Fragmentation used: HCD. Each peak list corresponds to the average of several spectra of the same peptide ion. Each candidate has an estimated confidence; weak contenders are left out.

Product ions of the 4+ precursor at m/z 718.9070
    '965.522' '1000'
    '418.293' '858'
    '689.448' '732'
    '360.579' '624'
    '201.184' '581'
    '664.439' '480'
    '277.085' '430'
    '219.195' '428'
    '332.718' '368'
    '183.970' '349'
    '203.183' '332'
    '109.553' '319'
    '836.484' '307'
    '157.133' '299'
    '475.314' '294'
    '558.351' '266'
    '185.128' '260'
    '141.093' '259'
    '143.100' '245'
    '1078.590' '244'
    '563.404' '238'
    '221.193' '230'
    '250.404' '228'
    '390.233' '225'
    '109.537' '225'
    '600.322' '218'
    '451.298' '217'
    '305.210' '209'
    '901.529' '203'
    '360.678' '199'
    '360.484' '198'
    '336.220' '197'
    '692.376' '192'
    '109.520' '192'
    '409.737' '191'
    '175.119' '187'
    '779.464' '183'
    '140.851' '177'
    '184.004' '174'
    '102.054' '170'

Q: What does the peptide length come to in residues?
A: Length: 21 residues.

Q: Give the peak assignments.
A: y1 +R 175.119, y3 +GK[iTRAQ8plex] 664.439, y3 2+ 332.718, y4 +D 779.464, y4 2+ 390.233, y8 2+ 600.322, y10 2+ +AL 692.376, b1 +[iTRAQ8plex]-I 418.293, b2 +G 475.314, b4 +TL 689.448, b5 +M[Oxidation] 836.484, b6 +E 965.522, b7 +L 1078.590, b3-H2O 558.351, b6-CH4SO 901.529, internal AL-CO 157.133, internal AL 185.128, internal M[Oxidation]E 277.085, Imm-E 102.054, tag ion 305.210

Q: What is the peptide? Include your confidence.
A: [iTRAQ8plex]-IGTLM[Oxidation]ELVQALALSFADDGK[iTRAQ8plex]R (99%)

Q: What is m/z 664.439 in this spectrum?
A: The signal at m/z 664.439 corresponds to y3, namely the last 3 residues (GKR), charge 1+.

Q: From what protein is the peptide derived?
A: Adenylate kinase 5, chloroplastic (At5g35170, Q8VYL1), residues 360 to 380.

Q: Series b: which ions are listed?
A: b1, b2, b4, b5, b6 and b7.